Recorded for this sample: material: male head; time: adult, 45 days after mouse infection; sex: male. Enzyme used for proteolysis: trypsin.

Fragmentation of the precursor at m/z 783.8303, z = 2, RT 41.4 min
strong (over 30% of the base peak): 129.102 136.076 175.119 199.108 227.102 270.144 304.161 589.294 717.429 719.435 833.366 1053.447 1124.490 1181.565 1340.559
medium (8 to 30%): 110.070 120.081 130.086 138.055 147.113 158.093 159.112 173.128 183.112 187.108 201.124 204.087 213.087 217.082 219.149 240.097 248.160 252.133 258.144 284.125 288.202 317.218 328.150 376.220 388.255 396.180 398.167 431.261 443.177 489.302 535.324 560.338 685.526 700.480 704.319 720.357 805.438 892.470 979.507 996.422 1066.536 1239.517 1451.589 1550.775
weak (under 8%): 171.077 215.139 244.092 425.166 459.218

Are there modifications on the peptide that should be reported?
No modifications to list.

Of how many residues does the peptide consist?
Its length is 14 residues.

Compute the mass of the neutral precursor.
Neutral mass: 1565.646 Da; formula: (m/z − 1.00728) × 2.

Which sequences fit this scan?
1) PETDAGYEDGVEER 0.99

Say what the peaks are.
136.076 -> immonium Y; 158.093 -> y1-NH3; 175.119 -> y1; 199.108 -> a2; 217.082 -> internal-TD; 227.102 -> b2; 244.092 -> internal-DAG; 304.161 -> y2; 328.150 -> b3; 425.166 -> b4-H2O; 443.177 -> b4; 589.294 -> y5; 704.319 -> y6; 833.366 -> y7; 996.422 -> y8; 1053.447 -> y9; 1124.490 -> y10; 1239.517 -> y11; 1340.559 -> y12; 1451.589 -> y13-H2O

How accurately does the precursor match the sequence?
From the calculated m/z, 783.8314, an error of -1.3 ppm follows.